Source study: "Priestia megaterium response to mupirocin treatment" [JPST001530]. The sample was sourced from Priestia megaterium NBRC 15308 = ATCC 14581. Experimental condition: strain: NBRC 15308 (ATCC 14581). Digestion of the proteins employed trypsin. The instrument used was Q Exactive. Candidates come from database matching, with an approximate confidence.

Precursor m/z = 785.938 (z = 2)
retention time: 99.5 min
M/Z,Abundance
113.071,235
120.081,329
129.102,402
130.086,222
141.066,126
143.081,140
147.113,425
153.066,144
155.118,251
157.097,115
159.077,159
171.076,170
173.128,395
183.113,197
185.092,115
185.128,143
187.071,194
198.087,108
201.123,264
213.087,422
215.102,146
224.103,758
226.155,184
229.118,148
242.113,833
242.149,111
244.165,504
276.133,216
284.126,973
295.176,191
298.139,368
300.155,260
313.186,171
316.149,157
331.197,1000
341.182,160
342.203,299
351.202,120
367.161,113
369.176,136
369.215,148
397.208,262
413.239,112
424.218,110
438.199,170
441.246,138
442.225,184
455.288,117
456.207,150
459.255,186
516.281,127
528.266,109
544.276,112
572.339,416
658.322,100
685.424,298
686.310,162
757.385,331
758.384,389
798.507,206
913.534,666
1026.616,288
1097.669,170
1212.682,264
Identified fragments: y1-H2O 129.102, y1-NH3 130.086, b2-H2O 141.066, y1 147.113, b2 159.077, y2-H2O 226.155, b3-H2O 242.113, y2 244.165, int(TVD-H2O) 298.139, int(DAI) 300.155, y3-H2O 313.186, int(TVD) 316.149, y3 331.197, b4-H2O 341.182, int(IDL) 342.203, int(AIDL) 413.239, y4-H2O 441.246, y4-NH3 442.225, int(IDLL) 455.288, b5-H2O 456.207, y4 459.255, y5 572.339, y6 685.424, y7 798.507, y8 913.534, y9 1026.616, y11 1212.682
Best hit: ASTVDAIDLLLQSPK
P(correct): 99%
PTMs: none | Calculated monoisotopic mass: 1569.8614 Da | Intensity explained: 50% | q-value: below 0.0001 | Protein match: HTH domain protein (BG04_6014, A0A0B6A935) | Species: Priestia megaterium | Measured neutral mass: 1569.861 Da | Order not fixed by the main ion series: A1-S2, T3-V4, D5-A6